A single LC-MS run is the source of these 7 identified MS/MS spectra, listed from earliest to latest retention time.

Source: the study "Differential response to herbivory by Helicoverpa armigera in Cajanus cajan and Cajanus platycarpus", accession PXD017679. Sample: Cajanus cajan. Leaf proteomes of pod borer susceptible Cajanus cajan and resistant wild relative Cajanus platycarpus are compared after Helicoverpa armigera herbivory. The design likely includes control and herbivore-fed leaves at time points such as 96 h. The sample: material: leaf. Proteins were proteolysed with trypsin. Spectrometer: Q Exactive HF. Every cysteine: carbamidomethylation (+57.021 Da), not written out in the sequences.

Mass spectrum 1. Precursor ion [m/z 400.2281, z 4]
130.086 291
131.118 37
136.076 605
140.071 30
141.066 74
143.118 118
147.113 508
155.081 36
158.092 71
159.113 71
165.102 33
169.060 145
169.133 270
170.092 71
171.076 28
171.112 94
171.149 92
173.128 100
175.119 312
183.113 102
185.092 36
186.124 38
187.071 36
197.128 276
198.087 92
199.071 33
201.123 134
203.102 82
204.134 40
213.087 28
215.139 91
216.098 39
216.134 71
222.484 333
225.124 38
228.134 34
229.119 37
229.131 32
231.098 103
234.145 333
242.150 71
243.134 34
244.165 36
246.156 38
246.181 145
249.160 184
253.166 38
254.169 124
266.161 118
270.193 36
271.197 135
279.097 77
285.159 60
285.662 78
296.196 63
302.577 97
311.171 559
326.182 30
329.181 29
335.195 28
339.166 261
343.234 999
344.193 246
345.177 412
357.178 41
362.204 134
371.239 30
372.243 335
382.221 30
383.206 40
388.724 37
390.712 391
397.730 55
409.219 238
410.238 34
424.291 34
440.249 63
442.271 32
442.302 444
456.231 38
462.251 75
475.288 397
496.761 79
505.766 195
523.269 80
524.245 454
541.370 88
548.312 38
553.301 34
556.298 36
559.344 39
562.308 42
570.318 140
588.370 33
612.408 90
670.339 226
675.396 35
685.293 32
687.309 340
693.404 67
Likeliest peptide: HKGKLETESLLQSK
Conf.: firm, 99%
Identified fragments:
130.086  y1-NH3
147.113  y1
216.134  y2-H2O
234.145  y2
266.161  b2
311.171  int(LQS-H2O)
329.181  int(LQS)
344.193  y3-H2O
345.177  y3-NH3
362.204  y3
388.724  b7-H2O++
397.730  b7++
462.251  b8++
475.288  y4
496.761  b9-H2O++
505.766  b9++
553.301  b10-H2O++
562.308  b10++
588.370  y5
693.404  b6

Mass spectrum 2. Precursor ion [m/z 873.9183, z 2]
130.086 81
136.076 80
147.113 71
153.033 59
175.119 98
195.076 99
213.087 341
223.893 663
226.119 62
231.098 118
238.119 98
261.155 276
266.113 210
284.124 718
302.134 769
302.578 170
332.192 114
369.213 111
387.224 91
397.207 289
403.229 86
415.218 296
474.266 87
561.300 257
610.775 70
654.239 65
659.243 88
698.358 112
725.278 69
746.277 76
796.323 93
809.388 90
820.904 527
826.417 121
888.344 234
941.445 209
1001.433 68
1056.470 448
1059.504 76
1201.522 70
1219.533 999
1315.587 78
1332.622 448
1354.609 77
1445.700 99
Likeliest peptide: ETALLYDDQHSAAANK
Conf.: firm, 99%
Identified fragments:
130.086  y1-NH3
136.076  Y immonium
147.113  y1
213.087  b2-H2O
231.098  b2
261.155  y2
284.124  b3-H2O
302.134  b3
332.192  y3
387.224  a4
397.207  b4-H2O
403.229  y4
415.218  b4
474.266  y5
561.300  y6
698.358  y7
826.417  y8
941.445  y9
1056.470  y10
1201.522  y11-H2O
1219.533  y11
1315.587  y12-NH3
1332.622  y12
1445.700  y13

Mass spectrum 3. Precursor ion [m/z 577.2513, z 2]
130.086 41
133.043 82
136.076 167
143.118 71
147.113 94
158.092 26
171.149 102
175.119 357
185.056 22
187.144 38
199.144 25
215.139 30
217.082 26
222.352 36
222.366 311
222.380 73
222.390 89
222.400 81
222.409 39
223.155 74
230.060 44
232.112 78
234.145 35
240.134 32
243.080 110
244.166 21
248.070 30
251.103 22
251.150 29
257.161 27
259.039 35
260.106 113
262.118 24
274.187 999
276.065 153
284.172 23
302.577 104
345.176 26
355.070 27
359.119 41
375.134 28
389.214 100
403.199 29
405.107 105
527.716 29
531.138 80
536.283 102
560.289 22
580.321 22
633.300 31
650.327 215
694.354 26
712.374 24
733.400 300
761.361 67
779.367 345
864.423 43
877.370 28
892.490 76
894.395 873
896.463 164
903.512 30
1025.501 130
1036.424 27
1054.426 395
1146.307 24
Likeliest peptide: VCDENFDVR
Conf.: firm, 99%
Identified fragments:
133.043  C(cam) immonium
158.092  y1-NH3
175.119  y1
232.112  a2
248.070  int(CD-CO)
257.161  y2-NH3
260.106  b2
262.118  int(NF)
274.187  y2
276.065  int(CD)
359.119  int(DEN)
375.134  b3
389.214  y3
405.107  int(CDE)
527.716  y8++
536.283  y4
633.300  y5-NH3
650.327  y5
761.361  y6-H2O
779.367  y6
877.370  y7-NH3
894.395  y7
1036.424  y8-H2O
1054.426  y8

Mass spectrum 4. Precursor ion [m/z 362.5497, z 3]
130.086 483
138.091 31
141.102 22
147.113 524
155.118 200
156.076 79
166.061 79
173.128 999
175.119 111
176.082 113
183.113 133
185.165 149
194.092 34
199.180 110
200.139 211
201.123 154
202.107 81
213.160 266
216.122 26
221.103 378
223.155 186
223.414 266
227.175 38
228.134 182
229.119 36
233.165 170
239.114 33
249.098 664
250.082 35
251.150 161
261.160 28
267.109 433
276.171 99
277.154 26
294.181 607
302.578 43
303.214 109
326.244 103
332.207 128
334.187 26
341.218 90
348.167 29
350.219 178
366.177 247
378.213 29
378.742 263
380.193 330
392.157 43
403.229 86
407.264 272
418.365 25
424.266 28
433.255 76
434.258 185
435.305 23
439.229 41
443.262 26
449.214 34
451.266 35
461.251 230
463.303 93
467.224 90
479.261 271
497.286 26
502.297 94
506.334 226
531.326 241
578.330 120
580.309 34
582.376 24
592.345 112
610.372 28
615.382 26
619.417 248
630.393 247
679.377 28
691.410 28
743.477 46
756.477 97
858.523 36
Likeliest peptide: TVEHIVLFK
Conf.: firm, 99%
Identified fragments:
130.086  y1-NH3
147.113  y1
173.128  a2
183.113  b2-H2O
201.123  b2
276.171  y2-H2O
277.154  y2-NH3
294.181  y2
326.244  int(IVL)
348.167  int(VEH-H2O)
350.219  int(HIV)
366.177  int(VEH)
378.742  y6++
380.193  int(EHI)
407.264  y3
434.258  y7-H2O++
439.229  a4
443.262  y7++
449.214  b4-H2O
463.303  int(HIVL)
467.224  b4
479.261  int(VEHI)
506.334  y4
580.309  b5
619.417  y5
679.377  b6
756.477  y6

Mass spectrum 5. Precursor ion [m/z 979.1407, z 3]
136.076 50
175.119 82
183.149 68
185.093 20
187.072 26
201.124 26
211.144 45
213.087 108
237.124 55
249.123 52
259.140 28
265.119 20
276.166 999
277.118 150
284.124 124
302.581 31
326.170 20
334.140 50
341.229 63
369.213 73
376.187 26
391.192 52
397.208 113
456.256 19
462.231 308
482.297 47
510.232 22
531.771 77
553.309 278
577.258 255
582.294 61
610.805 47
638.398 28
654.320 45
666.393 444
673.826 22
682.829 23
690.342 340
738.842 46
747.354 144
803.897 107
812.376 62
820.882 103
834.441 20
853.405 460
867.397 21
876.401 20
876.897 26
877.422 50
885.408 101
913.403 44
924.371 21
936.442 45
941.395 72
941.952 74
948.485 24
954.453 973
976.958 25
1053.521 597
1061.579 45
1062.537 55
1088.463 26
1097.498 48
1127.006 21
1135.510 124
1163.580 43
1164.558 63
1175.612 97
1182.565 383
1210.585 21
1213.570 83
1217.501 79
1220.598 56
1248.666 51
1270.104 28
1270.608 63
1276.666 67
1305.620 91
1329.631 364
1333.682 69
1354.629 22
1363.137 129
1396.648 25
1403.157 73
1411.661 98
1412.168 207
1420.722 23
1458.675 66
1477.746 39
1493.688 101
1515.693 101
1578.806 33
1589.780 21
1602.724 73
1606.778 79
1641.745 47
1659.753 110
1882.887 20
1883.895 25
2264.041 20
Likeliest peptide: IPDALRPPSNNTGSGEFEVTYLDADTR
Conf.: firm, 99%
Identified fragments:
136.076  Y immonium
175.119  y1
183.149  a2
185.093  int(PS)
187.072  int(DA)
201.124  int(VT)
211.144  b2
213.087  int(PD)
237.124  int(TY-CO)
249.123  int(EF-CO)
259.140  y2-NH3
265.119  int(TY)
276.166  y2
277.118  int(EF)
284.124  int(PDA)
326.170  b3
334.140  int(GEF)
341.229  int(ALR)
369.213  a4
376.187  int(FEV)
391.192  y3
397.208  b4
456.256  int(DALR)
462.231  y4
510.232  int(PPSNN)
553.309  int(PDALR)
577.258  y5
638.398  a6
666.393  b6
690.342  y6
803.897  b16++
853.405  y7
877.422  b17++
936.442  y8-H2O
941.952  b18++
954.453  y8
1053.521  y9
1061.579  b10
1127.006  y21-NH3++
1135.510  y21++
1164.558  y10-H2O
1175.612  b11
1182.565  y10
1213.570  y22++
1248.666  a12
1270.104  y23++
1270.608  y23++ M+1
1276.666  b12
1305.620  y24++
1329.631  y11
1333.682  b13
1354.629  y25-NH3++
1363.137  y25++
1403.157  y26-NH3++
1411.661  y26++
1412.168  y26++ M+1
1420.722  b14
1458.675  y12
1477.746  b15
1515.693  y13
1602.724  y14
1606.778  b16
1641.745  y15-H2O
1659.753  y15
1882.887  b18
1883.895  b18 M+1

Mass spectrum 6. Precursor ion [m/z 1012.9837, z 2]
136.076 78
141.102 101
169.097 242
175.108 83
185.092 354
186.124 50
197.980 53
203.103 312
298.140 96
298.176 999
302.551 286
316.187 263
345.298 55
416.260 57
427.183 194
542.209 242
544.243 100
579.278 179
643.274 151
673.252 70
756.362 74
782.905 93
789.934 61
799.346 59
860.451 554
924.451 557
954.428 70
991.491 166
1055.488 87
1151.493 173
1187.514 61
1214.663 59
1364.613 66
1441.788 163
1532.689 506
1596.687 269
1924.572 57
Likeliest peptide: TTILPAEEDMPAIM(+15.99)DSFK
Conf.: good, 90%
Identified fragments:
141.102  int(PA-CO)
169.097  int(PA)
175.108  a2
185.092  b2-H2O
203.103  b2
298.140  int(PAE)
298.176  b3-H2O
316.187  b3
427.183  int(PAEE)
542.209  int(PAEED)
544.243  int(PAIM(+15.99)D)
579.278  y5-CH4SO
643.274  y5
673.252  int(PAEEDM)
756.362  y6
860.451  y8-CH4SO
924.451  y8
991.491  y9-CH4SO
1055.488  y9
1364.613  y12-CH4SO
1532.689  y14-CH4SO
1596.687  y14

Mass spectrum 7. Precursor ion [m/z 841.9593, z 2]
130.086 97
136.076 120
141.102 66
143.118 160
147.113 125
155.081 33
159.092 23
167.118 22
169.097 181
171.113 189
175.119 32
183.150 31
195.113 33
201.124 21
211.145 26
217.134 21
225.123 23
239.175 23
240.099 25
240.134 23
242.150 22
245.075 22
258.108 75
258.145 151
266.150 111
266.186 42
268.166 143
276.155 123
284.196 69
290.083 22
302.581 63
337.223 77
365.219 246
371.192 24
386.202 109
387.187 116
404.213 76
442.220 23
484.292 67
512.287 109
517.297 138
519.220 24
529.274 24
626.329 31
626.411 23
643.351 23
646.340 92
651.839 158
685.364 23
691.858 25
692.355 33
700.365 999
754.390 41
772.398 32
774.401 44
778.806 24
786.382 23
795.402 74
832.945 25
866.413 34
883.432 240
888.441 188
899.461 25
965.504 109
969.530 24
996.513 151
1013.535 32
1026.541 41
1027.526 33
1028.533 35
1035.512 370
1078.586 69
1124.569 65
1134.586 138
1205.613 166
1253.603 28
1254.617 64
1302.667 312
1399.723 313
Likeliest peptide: GLLPPAVFNQELQEK
Conf.: firm, 99%
Identified fragments:
130.086  y1-NH3
141.102  int(PA-CO)
143.118  a2
147.113  y1
167.118  int(PP-CO)
169.097  int(PA)
171.113  b2
183.150  int(LP-CO)
195.113  int(PP)
211.145  int(LP)
240.099  int(QE-H2O)
242.150  int(LQ)
258.108  int(QE)
258.145  y2-H2O
266.150  int(PPA)
266.186  b3-H2O
268.166  int(PAV)
276.155  y2
284.196  b3
365.219  int(PPAV)
371.192  int(QEL)
386.202  y3-H2O
387.187  y3-NH3
404.213  y3
512.287  int(PPAVF)
517.297  y4
519.220  int(FNQE)
529.274  int(PAVFN)
626.329  int(PPAVFN)
646.340  y5
651.839  y11++
691.858  y12-NH3++
692.355  y12-NH3++ M+1
700.365  y12++
774.401  y6
832.945  parent-H2O++
888.441  y7
1035.512  y8
1134.586  y9
1205.613  y10
1302.667  y11
1399.723  y12